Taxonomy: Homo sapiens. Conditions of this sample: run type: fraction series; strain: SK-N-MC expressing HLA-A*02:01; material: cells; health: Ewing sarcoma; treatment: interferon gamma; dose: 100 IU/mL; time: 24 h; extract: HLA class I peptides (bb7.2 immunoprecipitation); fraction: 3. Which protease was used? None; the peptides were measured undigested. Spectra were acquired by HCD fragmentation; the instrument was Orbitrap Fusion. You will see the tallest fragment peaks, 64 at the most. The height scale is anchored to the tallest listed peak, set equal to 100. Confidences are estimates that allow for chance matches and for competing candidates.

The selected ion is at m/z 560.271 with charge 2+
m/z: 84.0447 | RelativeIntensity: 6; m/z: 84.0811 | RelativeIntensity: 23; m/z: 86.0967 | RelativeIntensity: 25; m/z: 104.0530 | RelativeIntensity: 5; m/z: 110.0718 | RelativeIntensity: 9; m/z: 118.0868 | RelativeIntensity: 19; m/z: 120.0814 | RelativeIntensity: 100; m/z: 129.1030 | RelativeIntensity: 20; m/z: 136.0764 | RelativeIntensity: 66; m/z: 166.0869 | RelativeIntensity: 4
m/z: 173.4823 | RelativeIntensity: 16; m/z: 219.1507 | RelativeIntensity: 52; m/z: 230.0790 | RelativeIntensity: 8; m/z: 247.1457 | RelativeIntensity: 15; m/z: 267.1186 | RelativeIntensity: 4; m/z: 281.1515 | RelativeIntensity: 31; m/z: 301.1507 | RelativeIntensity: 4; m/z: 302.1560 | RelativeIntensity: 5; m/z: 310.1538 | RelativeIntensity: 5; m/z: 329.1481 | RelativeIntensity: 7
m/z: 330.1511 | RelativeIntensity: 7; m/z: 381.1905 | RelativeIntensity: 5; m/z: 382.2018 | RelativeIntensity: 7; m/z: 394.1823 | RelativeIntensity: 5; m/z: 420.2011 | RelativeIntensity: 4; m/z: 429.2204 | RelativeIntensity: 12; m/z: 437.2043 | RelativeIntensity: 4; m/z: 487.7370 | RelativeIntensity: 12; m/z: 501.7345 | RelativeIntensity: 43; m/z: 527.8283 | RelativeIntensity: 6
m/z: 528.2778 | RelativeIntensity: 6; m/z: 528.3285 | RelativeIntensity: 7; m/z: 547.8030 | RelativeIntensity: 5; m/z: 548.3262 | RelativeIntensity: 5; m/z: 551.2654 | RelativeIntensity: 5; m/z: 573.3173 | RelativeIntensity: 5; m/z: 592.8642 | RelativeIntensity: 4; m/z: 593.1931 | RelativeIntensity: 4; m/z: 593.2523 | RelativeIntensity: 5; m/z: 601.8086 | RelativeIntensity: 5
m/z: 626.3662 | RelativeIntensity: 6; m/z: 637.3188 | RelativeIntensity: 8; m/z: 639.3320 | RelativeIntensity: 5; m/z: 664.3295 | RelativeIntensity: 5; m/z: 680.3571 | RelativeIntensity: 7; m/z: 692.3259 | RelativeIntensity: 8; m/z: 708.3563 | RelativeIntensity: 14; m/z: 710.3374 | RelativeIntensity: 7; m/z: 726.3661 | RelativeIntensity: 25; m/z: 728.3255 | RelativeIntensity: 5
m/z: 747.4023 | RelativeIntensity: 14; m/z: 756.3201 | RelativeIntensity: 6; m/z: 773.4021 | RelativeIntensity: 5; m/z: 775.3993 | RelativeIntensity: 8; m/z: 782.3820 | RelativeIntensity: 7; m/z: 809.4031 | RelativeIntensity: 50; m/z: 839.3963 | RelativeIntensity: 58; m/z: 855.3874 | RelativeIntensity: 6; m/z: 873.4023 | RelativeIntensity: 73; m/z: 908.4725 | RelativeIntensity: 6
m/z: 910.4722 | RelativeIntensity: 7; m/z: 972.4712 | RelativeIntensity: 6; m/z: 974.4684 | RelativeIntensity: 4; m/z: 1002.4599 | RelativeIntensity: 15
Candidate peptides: {"FVM[Oxidation]SRAMYV": "99%"}
Theoretical neutral mass: 1118.5253 Da
Intensity explained: 70%
Backbone bonds with an ion: 8 of 8
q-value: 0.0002
From protein: Nectin-2 (NECTIN2, Q92692)
Protein positions: 530-538
Taxon: Homo sapiens
Observed mass: 1118.527 Da
Stretches of unproven order: none
Peak assignments:
m/z: 84.0447 | RelativeIntensity: 6 | annotation: ?; m/z: 84.0811 | RelativeIntensity: 23 | annotation: ?; m/z: 86.0967 | RelativeIntensity: 25 | annotation: ?; m/z: 104.0530 | RelativeIntensity: 5 | annotation: imm M; m/z: 110.0718 | RelativeIntensity: 9 | annotation: ?; m/z: 118.0868 | RelativeIntensity: 19 | annotation: y1; m/z: 120.0814 | RelativeIntensity: 100 | annotation: imm F; m/z: 129.1030 | RelativeIntensity: 20 | annotation: ?; m/z: 136.0764 | RelativeIntensity: 66 | annotation: imm Y; m/z: 166.0869 | RelativeIntensity: 4 | annotation: ?
m/z: 173.4823 | RelativeIntensity: 16 | annotation: ?; m/z: 219.1507 | RelativeIntensity: 52 | annotation: a2; m/z: 230.0790 | RelativeIntensity: 8 | annotation: ?; m/z: 247.1457 | RelativeIntensity: 15 | annotation: b2; m/z: 267.1186 | RelativeIntensity: 4 | annotation: ?; m/z: 281.1515 | RelativeIntensity: 31 | annotation: y2; m/z: 301.1507 | RelativeIntensity: 4 | annotation: ?; m/z: 302.1560 | RelativeIntensity: 5 | annotation: ?; m/z: 310.1538 | RelativeIntensity: 5 | annotation: b5-H2O++; m/z: 329.1481 | RelativeIntensity: 7 | annotation: ?
m/z: 330.1511 | RelativeIntensity: 7 | annotation: ?; m/z: 381.1905 | RelativeIntensity: 5 | annotation: ?; m/z: 382.2018 | RelativeIntensity: 7 | annotation: ?; m/z: 394.1823 | RelativeIntensity: 5 | annotation: b3; m/z: 420.2011 | RelativeIntensity: 4 | annotation: b7++; m/z: 429.2204 | RelativeIntensity: 12 | annotation: ?; m/z: 437.2043 | RelativeIntensity: 4 | annotation: y7++; m/z: 487.7370 | RelativeIntensity: 12 | annotation: ?; m/z: 501.7345 | RelativeIntensity: 43 | annotation: b8++; m/z: 527.8283 | RelativeIntensity: 6 | annotation: ?
m/z: 528.2778 | RelativeIntensity: 6 | annotation: prec-CH4SO++; m/z: 528.3285 | RelativeIntensity: 7 | annotation: ?; m/z: 547.8030 | RelativeIntensity: 5 | annotation: ?; m/z: 548.3262 | RelativeIntensity: 5 | annotation: ?; m/z: 551.2654 | RelativeIntensity: 5 | annotation: prec-H2O++; m/z: 573.3173 | RelativeIntensity: 5 | annotation: b5-CH4SO; m/z: 592.8642 | RelativeIntensity: 4 | annotation: ?; m/z: 593.1931 | RelativeIntensity: 4 | annotation: ?; m/z: 593.2523 | RelativeIntensity: 5 | annotation: ?; m/z: 601.8086 | RelativeIntensity: 5 | annotation: ?
m/z: 626.3662 | RelativeIntensity: 6 | annotation: ?; m/z: 637.3188 | RelativeIntensity: 8 | annotation: b5; m/z: 639.3320 | RelativeIntensity: 5 | annotation: y5; m/z: 664.3295 | RelativeIntensity: 5 | annotation: ?; m/z: 680.3571 | RelativeIntensity: 7 | annotation: a6; m/z: 692.3259 | RelativeIntensity: 8 | annotation: ?; m/z: 708.3563 | RelativeIntensity: 14 | annotation: b6; m/z: 710.3374 | RelativeIntensity: 7 | annotation: ?; m/z: 726.3661 | RelativeIntensity: 25 | annotation: y6; m/z: 728.3255 | RelativeIntensity: 5 | annotation: ?
m/z: 747.4023 | RelativeIntensity: 14 | annotation: ?; m/z: 756.3201 | RelativeIntensity: 6 | annotation: ?; m/z: 773.4021 | RelativeIntensity: 5 | annotation: ?; m/z: 775.3993 | RelativeIntensity: 8 | annotation: b7-CH4SO; m/z: 782.3820 | RelativeIntensity: 7 | annotation: ?; m/z: 809.4031 | RelativeIntensity: 50 | annotation: y7-CH4SO; m/z: 839.3963 | RelativeIntensity: 58 | annotation: b7; m/z: 855.3874 | RelativeIntensity: 6 | annotation: y7-H2O; m/z: 873.4023 | RelativeIntensity: 73 | annotation: y7; m/z: 908.4725 | RelativeIntensity: 6 | annotation: y8-CH4SO
m/z: 910.4722 | RelativeIntensity: 7 | annotation: ?; m/z: 972.4712 | RelativeIntensity: 6 | annotation: y8; m/z: 974.4684 | RelativeIntensity: 4 | annotation: a8; m/z: 1002.4599 | RelativeIntensity: 15 | annotation: b8